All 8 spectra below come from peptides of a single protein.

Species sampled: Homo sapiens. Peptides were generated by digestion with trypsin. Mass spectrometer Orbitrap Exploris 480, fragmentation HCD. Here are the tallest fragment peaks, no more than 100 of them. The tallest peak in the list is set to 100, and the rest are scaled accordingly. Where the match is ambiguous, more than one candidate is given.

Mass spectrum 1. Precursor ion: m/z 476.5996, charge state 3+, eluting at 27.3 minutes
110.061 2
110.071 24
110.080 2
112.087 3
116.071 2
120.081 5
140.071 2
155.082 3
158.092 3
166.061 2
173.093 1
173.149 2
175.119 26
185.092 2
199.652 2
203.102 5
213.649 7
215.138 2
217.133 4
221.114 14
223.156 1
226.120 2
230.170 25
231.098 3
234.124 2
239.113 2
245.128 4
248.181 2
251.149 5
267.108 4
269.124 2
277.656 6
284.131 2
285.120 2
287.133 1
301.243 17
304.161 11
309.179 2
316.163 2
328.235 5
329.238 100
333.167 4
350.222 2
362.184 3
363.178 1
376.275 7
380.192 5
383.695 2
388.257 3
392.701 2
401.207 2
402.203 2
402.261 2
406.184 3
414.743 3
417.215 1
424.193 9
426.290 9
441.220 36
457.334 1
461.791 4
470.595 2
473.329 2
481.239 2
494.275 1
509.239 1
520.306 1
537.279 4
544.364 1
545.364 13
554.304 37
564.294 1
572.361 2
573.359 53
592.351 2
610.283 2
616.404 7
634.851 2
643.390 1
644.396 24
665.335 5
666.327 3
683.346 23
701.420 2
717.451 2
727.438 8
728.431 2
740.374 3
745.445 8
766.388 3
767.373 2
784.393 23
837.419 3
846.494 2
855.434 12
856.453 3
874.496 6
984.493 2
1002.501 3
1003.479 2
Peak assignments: y1 +R (175.12), y2 +E (304.16), y3 +H (441.22), y3 2+ (221.11), y4 +L (554.30), y4 2+ (277.66), y5 +E (683.35), y6 +T (784.39), y6 2+ (392.70), y7 +A (855.43), y8 +F (1002.50), b1 +[TMT6plex]-V (329.24), b2 +P (426.29), b3 +F (573.36), b4 +A (644.40), b5 +T (745.45), y1-NH3 (158.09), y2-NH3 (287.13), y3-NH3 (424.19), y4-NH3 (537.28), y5-H2O (665.34), y6-H2O (766.39), y6-NH3 (767.37), y6-H2O 2+ (383.70), y7-H2O (837.42), y8-H2O (984.49), b5-H2O (727.44), a1 (301.24), a3 (545.36), a4 (616.40), a5 (717.45), parent-H2O 3+ (470.60), int(AT-H2O) (155.08), int(AT) (173.09), int(TE-CO) (203.10), int(PF-CO) (217.13), int(LH-CO) (223.16), int(TE) (231.10), int(HE-CO) (239.11), int(PF) (245.13), int(LH) (251.15), int(HE) (267.11), int(PFA) (316.16), int(ELH-H2O) (362.18), int(ELH) (380.19), int(PFAT) (417.22), int(TELH) (481.24), immonium H (110.07), immonium R-NH3 (112.09), immonium F (120.08), intact tag (230.17)
Putative peptide: [TMT6plex]-VPFATELHER
Confidence: 99%

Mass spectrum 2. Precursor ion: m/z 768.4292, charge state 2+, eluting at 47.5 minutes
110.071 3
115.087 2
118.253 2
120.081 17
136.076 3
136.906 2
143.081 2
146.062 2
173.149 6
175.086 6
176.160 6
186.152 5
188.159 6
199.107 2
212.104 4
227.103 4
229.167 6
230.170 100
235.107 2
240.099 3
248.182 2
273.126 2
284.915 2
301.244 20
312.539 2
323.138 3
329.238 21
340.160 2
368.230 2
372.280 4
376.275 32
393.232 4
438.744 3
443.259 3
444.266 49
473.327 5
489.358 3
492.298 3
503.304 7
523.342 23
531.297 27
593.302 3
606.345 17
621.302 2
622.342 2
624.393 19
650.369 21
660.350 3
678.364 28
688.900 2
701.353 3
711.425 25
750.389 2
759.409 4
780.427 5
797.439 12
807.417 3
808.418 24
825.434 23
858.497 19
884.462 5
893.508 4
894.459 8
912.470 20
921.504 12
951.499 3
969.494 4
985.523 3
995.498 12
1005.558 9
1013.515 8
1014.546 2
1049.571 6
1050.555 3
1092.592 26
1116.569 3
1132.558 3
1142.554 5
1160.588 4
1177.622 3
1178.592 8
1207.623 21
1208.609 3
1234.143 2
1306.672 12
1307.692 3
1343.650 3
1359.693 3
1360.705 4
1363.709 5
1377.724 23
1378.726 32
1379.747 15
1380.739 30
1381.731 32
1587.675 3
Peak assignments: y1 +K[TMT6plex] (376.28), y2 +F (523.34), y3 +T (624.39), y4 +S (711.43), y5 +F (858.50), y6 +F (1005.56), y7 +S (1092.59), y8 +N[Deamidated] (1207.62), b1 +[TMT6plex]-V (329.24), b2 +N[Deamidated] (444.27), b3 +S (531.30), b4 +F (678.36), b5 +F (825.43), b6 +S (912.47), b7 +T (1013.52), b8 +F (1160.59), b4-H2O (660.35), b5-H2O (807.42), b5-NH3 (808.42), b6-H2O (894.46), b7-H2O (995.50), a1 (301.24), a3 (503.30), a4 (650.37), a5 (797.44), a7 (985.52), int(SF) (235.11), immonium F (120.08), intact tag (230.17)
Putative peptide: [TMT6plex]-VN[Deamidated]SFFSTFK[TMT6plex]
Confidence: 99%

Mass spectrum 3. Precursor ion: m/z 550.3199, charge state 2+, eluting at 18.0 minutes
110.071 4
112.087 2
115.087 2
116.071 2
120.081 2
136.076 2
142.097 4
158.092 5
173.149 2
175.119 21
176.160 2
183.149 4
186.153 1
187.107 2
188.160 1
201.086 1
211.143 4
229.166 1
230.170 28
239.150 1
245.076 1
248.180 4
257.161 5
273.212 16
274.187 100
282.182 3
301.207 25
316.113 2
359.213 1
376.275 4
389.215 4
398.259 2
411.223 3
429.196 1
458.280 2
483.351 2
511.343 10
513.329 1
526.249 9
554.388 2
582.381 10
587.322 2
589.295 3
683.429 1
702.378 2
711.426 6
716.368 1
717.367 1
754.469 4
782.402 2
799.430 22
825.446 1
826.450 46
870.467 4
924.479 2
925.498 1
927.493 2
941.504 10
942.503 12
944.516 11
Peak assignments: y1 +R (175.12), y2 +V (274.19), y3 +D (389.22), y5 +AE (589.30), y6 +L (702.38), y7 +P (799.43), b1 +[TMT6plex]-A (301.21), b2 +P (398.26), b3 +L (511.34), b4 +A (582.38), b5 +E (711.43), b6 +D (826.45), y1-NH3 (158.09), y2-NH3 (257.16), y7-NH3 (782.40), a1 (273.21), a3 (483.35), a4 (554.39), a5 (683.43), int(PL-CO) (183.15), int(AE) (201.09), int(PL) (211.14), int(ED) (245.08), int(PLA) (282.18), int(AED) (316.11), int(PLAE) (411.22), int(LAED) (429.20), int(PLAED) (526.25), immonium R-NH3 (112.09), intact tag (230.17)
Putative peptide: [TMT6plex]-APLAEDVR
Confidence: 99%

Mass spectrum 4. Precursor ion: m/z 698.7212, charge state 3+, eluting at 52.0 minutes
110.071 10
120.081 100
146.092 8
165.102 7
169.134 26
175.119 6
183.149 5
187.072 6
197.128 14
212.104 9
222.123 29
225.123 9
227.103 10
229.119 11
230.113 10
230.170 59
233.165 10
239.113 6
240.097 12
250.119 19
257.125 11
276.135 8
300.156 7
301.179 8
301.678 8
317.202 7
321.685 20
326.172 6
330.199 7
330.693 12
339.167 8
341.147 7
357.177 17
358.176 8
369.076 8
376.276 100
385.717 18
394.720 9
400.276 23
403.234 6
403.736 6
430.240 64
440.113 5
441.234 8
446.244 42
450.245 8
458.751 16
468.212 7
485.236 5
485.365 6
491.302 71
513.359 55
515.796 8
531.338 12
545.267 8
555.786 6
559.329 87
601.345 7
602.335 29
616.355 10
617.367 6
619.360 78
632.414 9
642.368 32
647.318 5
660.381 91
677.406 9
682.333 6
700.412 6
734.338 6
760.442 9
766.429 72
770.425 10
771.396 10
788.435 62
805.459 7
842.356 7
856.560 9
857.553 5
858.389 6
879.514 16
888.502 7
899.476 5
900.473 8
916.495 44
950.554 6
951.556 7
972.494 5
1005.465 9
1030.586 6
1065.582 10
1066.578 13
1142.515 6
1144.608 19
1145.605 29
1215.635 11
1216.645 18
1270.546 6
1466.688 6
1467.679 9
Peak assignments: y1 +K[TMT6plex] (376.28), y2 +D (491.30), y3 +Q (619.36), y4 +F (766.43), y5 +L (879.51), y6 +A (950.55), y7 +N[Deamidated] (1065.58), b1 +[TMT6plex]-S (317.20), b2 +E (446.24), b3 +L (559.33), b4 +T (660.38), b5 +Q (788.44), b6 +Q (916.50), b8 +LN[Deamidated] (1144.61), b9 +A (1215.64), y3-H2O (601.35), y3-NH3 (602.34), y3-H2O 2+ (301.18), b4-H2O (642.37), b5-H2O (770.43), a3 (531.34), a5 (760.44), a6 (888.50), int(N[Deamidated]A) (187.07), int(TQ-H2O) (212.10), int(LN[Deamidated]) (229.12), int(TQ) (230.11), int(QQ) (257.13), int(FQ) (276.14), int(LN[Deamidated]A) (300.16), int(QLN[Deamidated]) (357.18), int(QQLN[Deamidated]) (485.24), immonium F (120.08), intact tag (230.17)
Putative peptide: [TMT6plex]-SELTQQLN[Deamidated]ALFQDK[TMT6plex]
Confidence: 99%

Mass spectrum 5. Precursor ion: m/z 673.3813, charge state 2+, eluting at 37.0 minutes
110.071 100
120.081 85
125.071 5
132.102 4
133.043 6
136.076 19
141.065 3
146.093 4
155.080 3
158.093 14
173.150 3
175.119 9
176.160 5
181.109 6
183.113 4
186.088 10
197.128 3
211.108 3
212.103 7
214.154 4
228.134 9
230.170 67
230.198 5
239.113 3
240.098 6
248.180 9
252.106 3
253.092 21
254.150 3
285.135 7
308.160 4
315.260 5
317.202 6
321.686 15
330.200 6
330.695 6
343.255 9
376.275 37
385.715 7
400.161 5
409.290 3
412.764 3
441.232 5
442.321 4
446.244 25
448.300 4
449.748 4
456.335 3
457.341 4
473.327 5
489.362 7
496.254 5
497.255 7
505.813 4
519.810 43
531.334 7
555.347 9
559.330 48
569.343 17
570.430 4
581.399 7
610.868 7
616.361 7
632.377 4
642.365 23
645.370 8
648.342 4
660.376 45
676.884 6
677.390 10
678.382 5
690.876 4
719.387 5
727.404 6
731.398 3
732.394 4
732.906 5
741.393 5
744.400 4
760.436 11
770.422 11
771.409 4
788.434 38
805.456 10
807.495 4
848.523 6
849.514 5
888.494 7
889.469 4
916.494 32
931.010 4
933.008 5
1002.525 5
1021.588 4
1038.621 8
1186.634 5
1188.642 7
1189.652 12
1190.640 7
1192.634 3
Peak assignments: y1 +L (132.10), b1 +[TMT6plex]-S (317.20), b2 +E (446.24), b3 +L (559.33), b4 +T (660.38), b5 +Q (788.43), b6 +Q (916.49), b4-H2O (642.37), b5-H2O (770.42), b5-NH3 (771.41), a3 (531.33), a4 (632.38), a5 (760.44), a6 (888.49), intact tag (230.17)
Putative peptide: [TMT6plex]-SELTQQLNAL
Confidence: 99%

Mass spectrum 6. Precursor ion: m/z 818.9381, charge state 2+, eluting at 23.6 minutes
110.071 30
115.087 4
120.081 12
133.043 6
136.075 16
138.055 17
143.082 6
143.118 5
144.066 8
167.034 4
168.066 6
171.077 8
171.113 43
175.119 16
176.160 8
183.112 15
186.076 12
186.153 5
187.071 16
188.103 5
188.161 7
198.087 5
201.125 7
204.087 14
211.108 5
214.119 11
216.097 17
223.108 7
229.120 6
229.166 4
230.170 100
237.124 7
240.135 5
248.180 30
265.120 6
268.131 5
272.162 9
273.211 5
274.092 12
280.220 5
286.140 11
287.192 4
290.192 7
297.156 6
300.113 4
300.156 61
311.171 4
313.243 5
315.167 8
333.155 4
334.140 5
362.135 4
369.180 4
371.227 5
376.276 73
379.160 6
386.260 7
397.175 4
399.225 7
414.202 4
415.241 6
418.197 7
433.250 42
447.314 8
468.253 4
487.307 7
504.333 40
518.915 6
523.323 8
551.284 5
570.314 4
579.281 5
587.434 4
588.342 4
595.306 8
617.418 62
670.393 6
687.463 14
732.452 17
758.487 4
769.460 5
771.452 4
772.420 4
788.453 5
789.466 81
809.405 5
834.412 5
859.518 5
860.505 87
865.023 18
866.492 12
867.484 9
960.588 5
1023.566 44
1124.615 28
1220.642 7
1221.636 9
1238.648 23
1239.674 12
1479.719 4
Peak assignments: y1 +K[TMT6plex] (376.28), y2 +Q (504.33), y3 +L (617.42), y4 +D (732.45), y5 +G (789.47), y6 +A (860.51), y7 +Y (1023.57), y8 +T (1124.62), y9 +N (1238.65), b2 +LG (171.11), b3 +E (300.16), b4 +V (399.23), y2-NH3 (487.31), y5-H2O (771.45), y9-H2O (1220.64), y9-NH3 (1221.64), a2 (143.12), a3 (272.16), a4 (371.23), int(GE) (187.07), int(NT-CO) (188.10), int(NT-H2O) (198.09), int(EV-CO) (201.13), int(EV-H2O) (211.11), int(VN) (214.12), int(NT) (216.10), int(EV) (229.12), int(TY-CO) (237.12), int(TY) (265.12), int(GEV-H2O) (268.13), int(GEV) (286.14), int(VNT-H2O) (297.16), int(VNT) (315.17), int(NTY) (379.16), immonium Y (136.08), intact tag (230.17)
Putative peptide: LGEVNTYAGDLQK[TMT6plex]
Confidence: 99%

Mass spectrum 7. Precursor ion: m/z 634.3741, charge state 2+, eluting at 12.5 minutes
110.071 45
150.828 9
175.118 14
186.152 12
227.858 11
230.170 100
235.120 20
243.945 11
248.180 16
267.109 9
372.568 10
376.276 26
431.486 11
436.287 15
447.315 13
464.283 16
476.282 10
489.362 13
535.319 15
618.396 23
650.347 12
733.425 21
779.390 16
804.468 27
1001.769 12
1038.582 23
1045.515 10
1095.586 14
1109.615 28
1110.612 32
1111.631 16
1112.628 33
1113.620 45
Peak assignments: y1 +K[TMT6plex] (376.28), y2 +L (489.36), y4 +DE (733.43), y5 +A (804.47), b2 +[TMT6plex]-PH (464.28), b3 +A (535.32), b4 +D (650.35), b5 +E (779.39), a2 (436.29), immonium H (110.07), intact tag (230.17)
Putative peptide: [TMT6plex]-PHADELK[TMT6plex]
Confidence: 98%

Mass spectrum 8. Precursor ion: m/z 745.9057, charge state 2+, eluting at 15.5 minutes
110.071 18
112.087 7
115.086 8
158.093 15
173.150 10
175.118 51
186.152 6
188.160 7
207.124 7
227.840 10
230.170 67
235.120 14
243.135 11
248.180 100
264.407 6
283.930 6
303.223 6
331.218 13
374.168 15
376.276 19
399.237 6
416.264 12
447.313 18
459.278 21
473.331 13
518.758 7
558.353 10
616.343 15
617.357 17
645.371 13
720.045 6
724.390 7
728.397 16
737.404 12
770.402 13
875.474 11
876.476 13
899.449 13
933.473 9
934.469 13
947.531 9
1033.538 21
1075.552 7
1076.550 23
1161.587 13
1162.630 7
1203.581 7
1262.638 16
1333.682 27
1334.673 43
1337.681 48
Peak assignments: y1 +R (175.12), y3 +QL (416.26), y5 +AE (616.34), y8 +STQ[Deamidated] (933.47), b1 +[TMT6plex]-T (331.22), b2 +Q (459.28), b3 +V (558.35), b4 +S (645.37), b6 +TQ[Deamidated] (875.47), b8 +AE (1075.55), b9 +Q (1203.58), y1-NH3 (158.09), y3-NH3 (399.24), a1 (303.22), parent-NH3 2+ (737.40), immonium R-NH3 (112.09), intact tag (230.17)
Putative peptide: [TMT6plex]-TQVSTQ[Deamidated]AEQLR
Confidence: 98%

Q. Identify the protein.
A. Apolipoprotein A-IV (APOA4, P06727).

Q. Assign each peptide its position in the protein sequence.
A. SELTQQLNAL (52-61), SELTQQLNALFQDK (52-65), LGEVNTYAGDLQK (66-78), VPFATELHER (81-90), TQVSTQAEQLR (144-154), PHADELK (181-187), APLAEDVR (268-275), VNSFFSTFK (351-359).

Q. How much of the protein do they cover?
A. Coverage: 72 of 396 residues, 18%.